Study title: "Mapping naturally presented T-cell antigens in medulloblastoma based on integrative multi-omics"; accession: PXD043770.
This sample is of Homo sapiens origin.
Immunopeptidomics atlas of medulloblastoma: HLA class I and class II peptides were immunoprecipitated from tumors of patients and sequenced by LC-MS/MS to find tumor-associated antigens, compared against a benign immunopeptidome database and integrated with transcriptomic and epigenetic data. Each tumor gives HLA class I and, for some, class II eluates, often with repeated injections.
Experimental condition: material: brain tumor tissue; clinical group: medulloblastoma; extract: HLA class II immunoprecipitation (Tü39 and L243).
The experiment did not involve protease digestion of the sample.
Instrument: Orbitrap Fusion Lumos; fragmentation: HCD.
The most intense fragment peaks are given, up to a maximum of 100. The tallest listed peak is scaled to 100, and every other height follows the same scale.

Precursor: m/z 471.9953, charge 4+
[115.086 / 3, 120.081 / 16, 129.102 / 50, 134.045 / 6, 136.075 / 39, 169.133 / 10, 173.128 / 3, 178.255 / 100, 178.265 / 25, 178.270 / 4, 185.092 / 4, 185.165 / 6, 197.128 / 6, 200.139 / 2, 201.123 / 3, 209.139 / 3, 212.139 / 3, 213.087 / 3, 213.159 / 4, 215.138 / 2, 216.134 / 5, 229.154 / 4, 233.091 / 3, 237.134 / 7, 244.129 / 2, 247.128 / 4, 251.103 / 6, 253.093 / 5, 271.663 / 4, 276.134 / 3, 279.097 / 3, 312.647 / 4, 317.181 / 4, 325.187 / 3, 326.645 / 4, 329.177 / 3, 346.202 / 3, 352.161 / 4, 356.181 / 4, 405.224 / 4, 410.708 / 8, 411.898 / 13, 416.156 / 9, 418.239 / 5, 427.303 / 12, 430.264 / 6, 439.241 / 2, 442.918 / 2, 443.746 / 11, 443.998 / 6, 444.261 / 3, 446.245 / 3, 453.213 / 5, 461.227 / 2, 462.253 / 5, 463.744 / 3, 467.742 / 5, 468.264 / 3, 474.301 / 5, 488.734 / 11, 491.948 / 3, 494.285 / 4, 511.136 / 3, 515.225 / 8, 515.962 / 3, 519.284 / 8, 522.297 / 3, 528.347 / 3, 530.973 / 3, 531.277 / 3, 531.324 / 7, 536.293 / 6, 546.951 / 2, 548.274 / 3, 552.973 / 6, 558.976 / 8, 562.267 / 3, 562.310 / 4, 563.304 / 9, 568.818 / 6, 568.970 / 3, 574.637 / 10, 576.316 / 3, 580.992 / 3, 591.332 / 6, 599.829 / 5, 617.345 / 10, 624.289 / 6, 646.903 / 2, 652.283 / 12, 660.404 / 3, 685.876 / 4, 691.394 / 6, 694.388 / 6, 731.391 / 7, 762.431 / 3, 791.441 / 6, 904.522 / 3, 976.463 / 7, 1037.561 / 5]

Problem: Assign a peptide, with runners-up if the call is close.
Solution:
1. YDHVHPVGAFAKTSKID: 99%

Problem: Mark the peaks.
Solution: y1 = 134.045 | y2 = 247.128 | y4 = 462.253 | y5 = 563.304 | y6 = 691.394 | y6++ = 346.202 | y7 = 762.431 | y10 = 1037.561 | y10++ = 519.284 | y11++ = 568.818 | y12++ = 617.345 | y12+++ = 411.898 | y13++ = 685.876 | y15+++ = 536.293 | y16+++ = 574.637 | b2 = 279.097 | b3 = 416.156 | b4 = 515.225 | b5 = 652.283 | b5++ = 326.645 | b8++ = 453.213 | b9 = 976.463 | b9++ = 488.734 | b10++ = 562.267 | b15+++ = 546.951 | y8-H2O++ = 446.245 | a2 = 251.103 | a5 = 624.289 | precursor-NH3++++ = 467.742 | internal-GAF = 276.134 | internal-KTS = 317.181 | internal-PVGA = 325.187 | internal-DHV = 352.161 | internal-TSKI = 430.264 | F immonium = 120.081 | Y immonium = 136.075

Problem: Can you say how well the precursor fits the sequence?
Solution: The expected m/z is 471.9955, making the error -0.5 ppm.

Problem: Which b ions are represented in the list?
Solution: b2, b3, b4, b5, b8, b9, b10 and b15.

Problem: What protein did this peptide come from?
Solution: CYFIP-related Rac1 interactor B (CYRIB, Q9NUQ9), residues 264 to 280.

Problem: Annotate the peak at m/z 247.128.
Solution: m/z 247.128 is assigned as y2, that is, the last 2 residues (ID), charge 1+.